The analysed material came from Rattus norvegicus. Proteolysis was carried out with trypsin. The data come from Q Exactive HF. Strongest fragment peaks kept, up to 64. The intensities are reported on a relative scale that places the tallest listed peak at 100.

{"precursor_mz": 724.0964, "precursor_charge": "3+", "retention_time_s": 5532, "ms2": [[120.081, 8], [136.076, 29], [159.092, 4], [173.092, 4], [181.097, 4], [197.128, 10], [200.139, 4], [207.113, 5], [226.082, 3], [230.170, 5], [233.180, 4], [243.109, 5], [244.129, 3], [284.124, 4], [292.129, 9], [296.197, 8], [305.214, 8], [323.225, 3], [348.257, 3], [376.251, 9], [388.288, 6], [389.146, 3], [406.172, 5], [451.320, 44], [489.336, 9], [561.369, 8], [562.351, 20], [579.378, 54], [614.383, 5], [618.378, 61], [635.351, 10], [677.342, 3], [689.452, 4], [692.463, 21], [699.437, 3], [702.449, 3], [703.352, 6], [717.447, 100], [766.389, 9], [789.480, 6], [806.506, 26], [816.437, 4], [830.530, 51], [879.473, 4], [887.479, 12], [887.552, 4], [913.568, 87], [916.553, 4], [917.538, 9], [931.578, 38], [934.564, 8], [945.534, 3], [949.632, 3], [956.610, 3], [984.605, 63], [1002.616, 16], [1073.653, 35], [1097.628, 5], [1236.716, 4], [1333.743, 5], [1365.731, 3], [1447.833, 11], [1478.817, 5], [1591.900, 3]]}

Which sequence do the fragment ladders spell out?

For the precursor at m/z 724.0964 in charge state 3+, the neutral mass is 2169.267 Da.

The y series goes from the C-terminus, and its starting value is water plus a proton (19.018):
y1 451.320: +432.302 = K(+304.21)
y2 579.378: +128.058 = Q
y3 692.463: +113.085 = L/I
y4 806.506: +114.043 = N
y5 934.564: +128.058 = Q
y6 1097.628: +163.064 = Y
Subtract the last y ion from the whole peptide (MH+): 1072.65 = residues left unassigned

We read the b series from the N-terminus, starting from a proton (1.007):
b1 376.251: +375.244 = A with the terminal +304.21
b2 489.336: +113.085 = L/I
b3 618.378: +129.042 = E
b4 717.447: +99.069 = V
b5 830.530: +113.083 = L/I
b6 931.578: +101.048 = T
b7 1002.616: +71.038 = A
b8 1073.653: +71.037 = A
b9 1236.716: +163.063 = Y
b11 1478.817: +242.101 = a gap that could be N + Q
b12 1591.900: +113.083 = L/I
MH+ less water exceeds the last b ion by 560.36, corresponding to a gap that could be K(+304.21) + Q

The match is the peptide [+304.2071]-ALEVLTAAYQNIQK[+304.2071]. Its calculated mass is 2169.265 Da. The masses do not tell L from I, so that choice is not read from the ladders.

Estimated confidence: 99%
Peaks accounted for: 717.447: b4, 913.568: b6-H2O, 984.605: b7-H2O, 618.378: b3, 579.378: y2, 830.530: b5, 451.320: y1, 931.578: b6, 1073.653: b8, 136.076: immonium Y, 806.506: y4, 692.463: y3, 562.351: y2-NH3, 1002.616: b7, 917.538: y5-NH3, 489.336: b2, 292.129: internal YQ, 376.251: b1, 305.214: cleaved tag, 934.564: y5, 561.369: y2-H2O, 789.480: y4-NH3, 1478.817: b11, 1097.628: y6, 243.109: internal QN, 406.172: internal YQN, 1236.716: b9, 689.452: a4, 173.092: internal TA, 348.257: a1, 699.437: b4-H2O, 1591.900: b12, 244.129: internal TAA
Likely interfering peptide: [+304.2071]-AVC[+57.0215]MLSNTTAIAEAWAR, 3+, precursor 723.71. Ions: 635.351: b3, 703.352: y6, 766.389: b4, 816.437: y7, 879.473: b5, 887.479: y8